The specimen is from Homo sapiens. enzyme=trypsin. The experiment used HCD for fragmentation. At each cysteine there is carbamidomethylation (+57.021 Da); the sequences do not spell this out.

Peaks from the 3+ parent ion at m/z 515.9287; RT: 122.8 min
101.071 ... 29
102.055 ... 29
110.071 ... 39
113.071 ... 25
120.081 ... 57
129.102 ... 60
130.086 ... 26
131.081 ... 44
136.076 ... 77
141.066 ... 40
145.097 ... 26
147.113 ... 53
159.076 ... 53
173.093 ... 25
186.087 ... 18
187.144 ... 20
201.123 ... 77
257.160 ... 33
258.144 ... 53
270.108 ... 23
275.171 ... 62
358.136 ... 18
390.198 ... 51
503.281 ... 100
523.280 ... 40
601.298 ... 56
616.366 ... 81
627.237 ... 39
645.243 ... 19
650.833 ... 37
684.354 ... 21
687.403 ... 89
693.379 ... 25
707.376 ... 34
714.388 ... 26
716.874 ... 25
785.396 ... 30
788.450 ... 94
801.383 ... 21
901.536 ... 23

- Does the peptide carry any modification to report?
  None to report.

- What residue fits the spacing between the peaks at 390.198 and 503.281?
  For a gap of 113.083, the match is leucine or isoleucine (L/I), with residue mass 113.084.

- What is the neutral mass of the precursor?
  (m/z − 1.00728) × 3 = 1544.764 Da.

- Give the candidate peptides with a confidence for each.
  GTEGDGQITAILDQK (confidence 99%)

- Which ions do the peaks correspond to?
    503.281 y4
  788.450 y7
  687.403 y6
  616.366 y5
  275.171 y2
  129.102 y1-H2O
  147.113 y1
  258.144 y2-NH3
  159.076 b2
  390.198 y3
  131.081 a2
  141.066 b2-H2O
  627.237 b7-H2O
  257.160 y2-H2O
  101.071 imm. Q
  102.055 imm. E
  130.086 y1-NH3
  145.097 internal TA-CO
  173.093 internal TA
  901.536 y8
  270.108 b3-H2O
  645.243 b7
  358.136 internal GDGQ
  186.087 internal GQ

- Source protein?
  Protein RUFY3 (RUFY3, Q7L099), residues 250 to 264.

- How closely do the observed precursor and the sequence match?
  The computed m/z is 515.9300; the error is therefore -2.5 ppm.

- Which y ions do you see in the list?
  y1, y2, y3, y4, y5, y6, y7 and y8.

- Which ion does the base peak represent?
  The annotation at m/z 503.281 is y4, which stands for the last 4 residues (LDQK), charge 1+.